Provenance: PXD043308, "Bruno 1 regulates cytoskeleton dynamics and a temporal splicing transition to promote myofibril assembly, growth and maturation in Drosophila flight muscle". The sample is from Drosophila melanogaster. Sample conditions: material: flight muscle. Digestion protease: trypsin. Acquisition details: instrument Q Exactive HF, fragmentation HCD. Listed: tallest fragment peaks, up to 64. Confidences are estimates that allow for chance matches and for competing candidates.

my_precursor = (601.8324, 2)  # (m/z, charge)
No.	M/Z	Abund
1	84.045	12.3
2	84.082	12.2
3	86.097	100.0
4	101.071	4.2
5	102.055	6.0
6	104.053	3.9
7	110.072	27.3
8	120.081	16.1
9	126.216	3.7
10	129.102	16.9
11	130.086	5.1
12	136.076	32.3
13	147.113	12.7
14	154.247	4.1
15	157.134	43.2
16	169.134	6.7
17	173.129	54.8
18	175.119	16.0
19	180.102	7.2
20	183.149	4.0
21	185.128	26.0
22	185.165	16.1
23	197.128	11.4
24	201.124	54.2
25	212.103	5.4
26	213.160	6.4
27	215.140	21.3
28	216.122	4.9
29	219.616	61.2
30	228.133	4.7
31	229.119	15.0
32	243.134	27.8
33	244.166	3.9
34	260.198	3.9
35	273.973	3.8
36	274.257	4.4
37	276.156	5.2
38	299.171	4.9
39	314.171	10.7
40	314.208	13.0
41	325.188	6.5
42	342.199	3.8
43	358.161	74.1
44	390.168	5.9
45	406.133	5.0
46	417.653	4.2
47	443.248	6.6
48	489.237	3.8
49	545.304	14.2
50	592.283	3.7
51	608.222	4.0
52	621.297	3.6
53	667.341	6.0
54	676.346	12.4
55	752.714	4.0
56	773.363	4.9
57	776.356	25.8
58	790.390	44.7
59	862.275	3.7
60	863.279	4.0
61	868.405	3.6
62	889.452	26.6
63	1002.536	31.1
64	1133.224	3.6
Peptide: TVLVNMAEVAR (99%)
Modified residues: none; Molecular formula: C51H91N15O16S; Matched intensity: 39%; Bond coverage: 6 of 10; Protein: Eukaryotic translation initiation factor 5 (eIF5, Q9VXK6); Residues: 35-45; Species: Drosophila melanogaster; Order taken from the database: T1-V2, A7-A10
Labelled peaks: {"imm. E-H2O": 84.045, "imm. L/I": 86.097, "imm. E": 102.055, "imm. M": 104.053, "a2": 173.129, "y1": 175.119, "b2": 201.124, "b3": 314.208, "y5": 545.304, "y6": 676.346, "y7-NH3": 773.363, "y7": 790.390, "y8": 889.452, "y9": 1002.536}